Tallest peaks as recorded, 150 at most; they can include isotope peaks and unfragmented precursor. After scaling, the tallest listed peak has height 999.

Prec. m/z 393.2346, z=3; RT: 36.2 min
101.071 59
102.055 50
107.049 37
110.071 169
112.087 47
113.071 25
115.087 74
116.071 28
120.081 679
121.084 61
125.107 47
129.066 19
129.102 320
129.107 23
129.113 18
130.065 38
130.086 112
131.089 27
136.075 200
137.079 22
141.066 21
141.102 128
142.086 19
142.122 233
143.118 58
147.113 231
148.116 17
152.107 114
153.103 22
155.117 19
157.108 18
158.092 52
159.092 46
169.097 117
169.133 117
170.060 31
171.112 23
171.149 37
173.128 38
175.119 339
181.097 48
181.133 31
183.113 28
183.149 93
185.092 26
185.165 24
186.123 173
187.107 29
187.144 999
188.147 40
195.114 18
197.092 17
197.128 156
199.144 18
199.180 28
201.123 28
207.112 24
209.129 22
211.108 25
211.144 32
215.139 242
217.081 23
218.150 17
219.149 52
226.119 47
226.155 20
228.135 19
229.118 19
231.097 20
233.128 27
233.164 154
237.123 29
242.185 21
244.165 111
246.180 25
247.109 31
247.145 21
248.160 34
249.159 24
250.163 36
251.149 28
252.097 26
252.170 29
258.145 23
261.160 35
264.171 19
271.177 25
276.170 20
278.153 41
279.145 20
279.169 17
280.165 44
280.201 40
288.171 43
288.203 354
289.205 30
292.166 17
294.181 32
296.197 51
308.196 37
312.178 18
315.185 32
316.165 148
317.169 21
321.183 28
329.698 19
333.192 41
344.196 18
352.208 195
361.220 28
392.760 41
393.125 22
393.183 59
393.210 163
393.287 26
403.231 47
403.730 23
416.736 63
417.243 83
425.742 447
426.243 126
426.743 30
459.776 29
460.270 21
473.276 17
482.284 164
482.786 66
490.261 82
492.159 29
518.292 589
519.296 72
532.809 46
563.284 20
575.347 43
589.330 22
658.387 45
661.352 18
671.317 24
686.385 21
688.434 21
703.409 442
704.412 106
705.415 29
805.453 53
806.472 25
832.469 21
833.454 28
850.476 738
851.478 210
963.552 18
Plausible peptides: {"LTIFK[+57.0215]TELR": 0.90}
Elemental formula: C54H92N14O15
Matched intensity: 57%
Protein: Apolipoprotein B-100 (APOB, P04114)
Position in protein: 4036-4044
Species: Homo sapiens
Precursor neutral mass: 1176.682 Da
Residues the ladder does not order: none
Interpreted peaks: 175.119: y1 | 288.203: y2 | 417.243: y3 | 209.129: y3^2+ | 518.292: y4 | 703.409: y5 | 352.208: y5^2+ | 850.476: y6 | 425.742: y6^2+ | 963.552: y7 | 482.284: y7^2+ | 532.809: y8^2+ | 215.139: b2 | 157.108: y1-H2O | 158.092: y1-NH3 | 271.177: y2-NH3 | 686.385: y5-NH3 | 832.469: y6-H2O | 833.454: y6-NH3 | 416.736: y6-H2O^2+ | 473.276: y7-H2O^2+ | 197.128: b2-H2O | 187.144: a2 | 231.097: int(TE) | 233.164: int(IF-CO) | 261.160: int(IF) | 333.192: int(FK[+57.0215]) | 563.284: int(FK[+57.0215]TE) | 102.055: imm E | 112.087: imm R-NH3 | 120.081: imm F | 129.113: imm R | 121.084: imm F isotope | 188.147: a2 isotope | 289.205: y2 isotope | 426.243: y6^2+ isotope | 426.743: y6^2+ 2nd isotope | 482.786: y7^2+ isotope | 519.296: y4 isotope | 704.412: y5 isotope | 705.415: y5 2nd isotope | 851.478: y6 isotope

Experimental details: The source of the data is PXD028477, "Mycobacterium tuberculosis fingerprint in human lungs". The study covers Homo sapiens and Mycobacterium tuberculosis H37Rv. Sample details: material: exhaled breath condensate; extract: total protein, trypsin digest. Protein cleavage by trypsin. The experiment used Q Exactive HF-X as its mass spectrometer.